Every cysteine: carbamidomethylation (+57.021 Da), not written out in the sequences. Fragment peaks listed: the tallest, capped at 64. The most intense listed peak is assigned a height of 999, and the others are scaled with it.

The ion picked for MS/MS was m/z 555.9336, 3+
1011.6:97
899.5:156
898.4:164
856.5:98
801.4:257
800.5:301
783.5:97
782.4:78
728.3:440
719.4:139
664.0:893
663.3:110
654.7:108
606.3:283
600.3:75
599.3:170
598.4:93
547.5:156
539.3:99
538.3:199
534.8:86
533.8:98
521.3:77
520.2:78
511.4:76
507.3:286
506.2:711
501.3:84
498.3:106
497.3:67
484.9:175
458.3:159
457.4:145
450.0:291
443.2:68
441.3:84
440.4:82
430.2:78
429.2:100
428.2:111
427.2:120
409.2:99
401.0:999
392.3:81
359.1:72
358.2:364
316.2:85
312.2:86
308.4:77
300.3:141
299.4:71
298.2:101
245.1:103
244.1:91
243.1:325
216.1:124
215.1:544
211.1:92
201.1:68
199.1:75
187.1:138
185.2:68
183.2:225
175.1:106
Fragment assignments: 175.1 y1 | 215.1 a2 | 243.1 b2 | 300.3 y4^2 or y7^3 | 358.2 b3 | 359.1 b3 M+1 | 401.0 y7-H3PO4^2 | 450.0 y7^2 | 457.4 y8-H3PO4^2 or b4 | 497.3 y8-H2O^2 | 501.3 y4-H3PO4 | 506.2 y8^2 | 599.3 y4 | 600.3 y4 M+1 | 800.5 y7-H3PO4 | 801.4 y6 | 898.4 y7 | 1011.6 y8
Sequence: IEDVTPIPSDS(+79.97)TRR - tentative, 60%; IEDVTPIPSDST(+79.97)RR - doubtful, 25%; IEDVT(+79.97)PIPSDSTRR - doubtful, 10%; IEDVTPIPS(+79.97)DSTRR - doubtful, 5%
The site of the modification is ambiguous.
Source protein: Small ribosomal subunit protein uS11 (RPS14, P62263)
Protein positions: 129-142
Precursor neutral mass: 1664.779 Da

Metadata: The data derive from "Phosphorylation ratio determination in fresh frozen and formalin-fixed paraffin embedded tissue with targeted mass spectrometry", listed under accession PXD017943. Biological source: Homo sapiens. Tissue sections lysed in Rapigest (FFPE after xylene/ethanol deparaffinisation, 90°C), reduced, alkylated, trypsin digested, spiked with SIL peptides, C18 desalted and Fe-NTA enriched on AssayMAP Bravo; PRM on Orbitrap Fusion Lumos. Sample details: material: fresh frozen brain tissue; clinical group: glioblastoma multiforme. Acquired on Orbitrap Fusion Lumos. Expect fragment mass errors of up to 0.5 m/z.